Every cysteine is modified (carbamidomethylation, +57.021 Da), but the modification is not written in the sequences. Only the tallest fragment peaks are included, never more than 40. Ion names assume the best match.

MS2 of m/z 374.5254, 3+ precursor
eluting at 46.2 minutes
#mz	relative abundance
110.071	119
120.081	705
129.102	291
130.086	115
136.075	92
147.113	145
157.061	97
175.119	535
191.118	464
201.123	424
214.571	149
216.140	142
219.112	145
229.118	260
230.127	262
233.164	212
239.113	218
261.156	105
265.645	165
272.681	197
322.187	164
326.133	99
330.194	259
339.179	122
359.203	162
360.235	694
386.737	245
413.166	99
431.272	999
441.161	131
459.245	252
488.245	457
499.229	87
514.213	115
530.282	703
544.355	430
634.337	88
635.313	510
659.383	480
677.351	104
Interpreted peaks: {"175.119": "y(1)", "360.235": "y(3)", "431.272": "y(4)", "216.140": "y(4)^2+", "544.355": "y(5)", "272.681": "y(5)^2+", "659.383": "y(6)", "330.194": "y(6)^2+", "386.737": "y(7)^2+", "514.213": "b(5)-64"}
Candidate: M[Oxidation]SDLN[Deamidated]LAGKR [99%]
Formula: C45H80N14O17S; Matched intensity: 37%; Bond coverage: 6 of 9; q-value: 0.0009; Measured neutral mass: 1120.554 Da

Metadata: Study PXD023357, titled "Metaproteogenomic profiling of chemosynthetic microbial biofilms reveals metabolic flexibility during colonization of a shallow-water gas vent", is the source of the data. Sample details: organism: microbial mat metagenome (Epsilon- and Gammaproteobacteria); material: filamentous microbial biofilm; setting: shallow-water marine gas vent, about 3 m depth; extract: total protein, Laemmli buffer and urea, in-gel trypsin digest; method: label-free nanoLC-MS/MS, C18, Q Exactive HF, data-dependent acquisition. Proteins were subjected to digestion with trypsin.